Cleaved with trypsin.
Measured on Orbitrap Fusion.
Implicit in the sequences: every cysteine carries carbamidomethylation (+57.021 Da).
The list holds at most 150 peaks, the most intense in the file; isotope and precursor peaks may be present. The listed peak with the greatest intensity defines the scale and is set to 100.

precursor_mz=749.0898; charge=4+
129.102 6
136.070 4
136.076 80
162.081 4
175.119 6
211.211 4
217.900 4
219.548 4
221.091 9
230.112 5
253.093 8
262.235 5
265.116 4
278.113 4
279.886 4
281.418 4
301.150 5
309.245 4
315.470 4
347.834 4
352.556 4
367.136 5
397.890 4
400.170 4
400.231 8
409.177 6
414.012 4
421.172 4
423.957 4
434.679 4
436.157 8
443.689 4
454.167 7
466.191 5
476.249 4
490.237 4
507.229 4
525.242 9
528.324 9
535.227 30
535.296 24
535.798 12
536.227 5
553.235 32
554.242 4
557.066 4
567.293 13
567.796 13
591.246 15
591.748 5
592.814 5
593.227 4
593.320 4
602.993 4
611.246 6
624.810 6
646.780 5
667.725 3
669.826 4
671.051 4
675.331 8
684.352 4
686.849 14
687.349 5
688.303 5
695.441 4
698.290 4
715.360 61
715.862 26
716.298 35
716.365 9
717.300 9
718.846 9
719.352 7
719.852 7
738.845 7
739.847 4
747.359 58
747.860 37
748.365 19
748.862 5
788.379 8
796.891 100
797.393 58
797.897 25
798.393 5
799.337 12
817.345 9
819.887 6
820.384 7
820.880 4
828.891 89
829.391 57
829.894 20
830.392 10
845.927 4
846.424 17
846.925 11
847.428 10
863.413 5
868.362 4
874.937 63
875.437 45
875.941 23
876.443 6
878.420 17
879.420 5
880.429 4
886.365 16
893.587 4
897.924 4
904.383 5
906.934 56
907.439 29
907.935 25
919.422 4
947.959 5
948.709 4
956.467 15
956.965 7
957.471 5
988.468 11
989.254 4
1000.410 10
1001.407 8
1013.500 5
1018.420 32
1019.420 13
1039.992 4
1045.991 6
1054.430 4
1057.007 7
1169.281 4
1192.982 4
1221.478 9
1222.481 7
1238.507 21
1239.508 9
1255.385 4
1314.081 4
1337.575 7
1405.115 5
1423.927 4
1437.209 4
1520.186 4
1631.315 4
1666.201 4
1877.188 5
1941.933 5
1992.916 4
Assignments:
175.119,y1 +R
400.231,y3 +PQ
528.324,y4 +K
567.293,y9^2
624.810,y10^2 +D
675.331,y11^2 +T
718.846,y12^2 +S
747.359,y13^2 +G
828.891,y14^2 +Y
878.420,y15^2 +V
906.934,y16^2 +G
988.468,y17^2 +Y
253.093,b2 +HD
367.136,b3 +N
454.167,b4 +S
553.235,b5 +V
716.298,b6 +Y
817.345,b7 +T
409.177,b7^2
904.383,b8 +S
1018.420,b9 +N
591.246,b10^2 +Y
1238.507,b11 +G
1337.575,b12 +V
535.296,y9-CH4SO^2
686.849,y12-CH4SO^2
715.360,y13-CH4SO^2
738.845,y13-NH3^2
796.891,y14-CH4SO^2
819.887,y14-H2O^2
820.384,y14-NH3^2
846.424,y15-CH4SO^2
874.937,y16-CH4SO^2
897.924,y16-H2O^2
956.467,y17-CH4SO^2
436.157,b4-H2O
535.227,b5-H2O
698.290,b6-H2O
799.337,b7-H2O
400.170,b7-H2O^2
886.365,b8-H2O
443.689,b8-H2O^2
1000.410,b9-H2O
1221.478,b11-NH3
611.246,b11-NH3^2
525.242,a5
688.303,a6
221.091,int YG
265.116,int YT
278.113,int NY
301.150,int NSV
466.191,int YTSN
136.076,imm(Y)
535.798,y9-CH4SO^2 13C
536.227,b5-H2O 13C
554.242,b5 13C
567.796,y9^2 13C
591.748,b10^2 13C
687.349,y12-CH4SO^2 13C
715.862,y13-CH4SO^2 13C
716.365,y13-CH4SO^2 13C2
717.300,b6 13C
719.352,y12^2 13C
719.852,y12^2 13C2
747.860,y13^2 13C
748.365,y13^2 13C2
748.862,y13^2 13C3
797.393,y14-CH4SO^2 13C
797.897,y14-CH4SO^2 13C2
798.393,y14-CH4SO^2 13C3
820.880,y14-NH3^2 13C
829.391,y14^2 13C
829.894,y14^2 13C2
830.392,y14^2 13C3
846.925,y15-CH4SO^2 13C
847.428,y15-CH4SO^2 13C2
875.437,y16-CH4SO^2 13C
875.941,y16-CH4SO^2 13C2
876.443,y16-CH4SO^2 13C3
907.439,y16^2 13C
907.935,y16^2 13C2
956.965,y17-CH4SO^2 13C
957.471,y17-CH4SO^2 13C2
1001.407,b9-H2O 13C
1019.420,b9 13C
1222.481,b11-NH3 13C
1239.508,b11 13C
Candidate: HDNSVYTSNYGVYGSTDM(ox)SSQRKPQR
Match probability: 99%
Modified residues: oxidation on M18
Chemical formula: C124H189N39O46S
Matched intensity: 85%
Cleavages seen: 19 of 25
Order taken from the database: H1-D2, M18-R22, P24-Q25